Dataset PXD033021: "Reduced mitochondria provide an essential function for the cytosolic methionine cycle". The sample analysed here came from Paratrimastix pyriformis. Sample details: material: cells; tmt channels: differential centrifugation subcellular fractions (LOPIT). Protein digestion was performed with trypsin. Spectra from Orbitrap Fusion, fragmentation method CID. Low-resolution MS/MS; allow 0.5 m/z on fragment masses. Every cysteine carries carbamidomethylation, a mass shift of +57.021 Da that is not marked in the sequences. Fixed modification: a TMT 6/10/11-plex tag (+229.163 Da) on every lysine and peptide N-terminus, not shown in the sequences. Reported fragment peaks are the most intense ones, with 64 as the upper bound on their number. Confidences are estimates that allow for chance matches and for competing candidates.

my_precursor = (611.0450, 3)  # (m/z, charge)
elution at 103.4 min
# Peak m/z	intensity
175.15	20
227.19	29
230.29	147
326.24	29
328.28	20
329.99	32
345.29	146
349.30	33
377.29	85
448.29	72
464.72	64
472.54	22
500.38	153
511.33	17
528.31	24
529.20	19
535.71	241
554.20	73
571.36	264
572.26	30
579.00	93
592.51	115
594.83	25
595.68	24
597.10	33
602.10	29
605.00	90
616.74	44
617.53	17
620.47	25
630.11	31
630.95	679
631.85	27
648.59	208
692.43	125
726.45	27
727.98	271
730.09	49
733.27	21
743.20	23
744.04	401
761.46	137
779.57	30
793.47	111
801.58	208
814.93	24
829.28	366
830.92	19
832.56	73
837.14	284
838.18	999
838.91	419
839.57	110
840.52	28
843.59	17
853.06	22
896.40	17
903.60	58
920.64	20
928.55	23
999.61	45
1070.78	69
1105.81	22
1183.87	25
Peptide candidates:
* FASLIAAKPEVAR (secure, 99%)
Elemental formula: C79[13C]8H145N19[15N]2O21; Calculated mass: 1830.1133 Da; Precursor mass error: -0.1 ppm; Bonds covered: 10 of 12; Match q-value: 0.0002; Neutral mass: 1830.113 Da; Order not shown by the fragments: S3-L4, P9-E10
Ion assignments: y1 175.15, y3 345.29, a1 349.30, b1 377.29, b2 448.29, y7^2 500.38, y8^2 535.71, y5 571.36, y5 iso1 572.26, y9^2 592.51, prec-H2O^3 605.00, a4 620.47, b8^2 630.95, y11^2 692.43, y12^2 727.98, b10^2 744.04, b5 761.46, b11^2 793.47, b12^2 829.28, b6 832.56, b7 903.60, y6 928.55, y7 999.61, y8 1070.78, y9 1183.87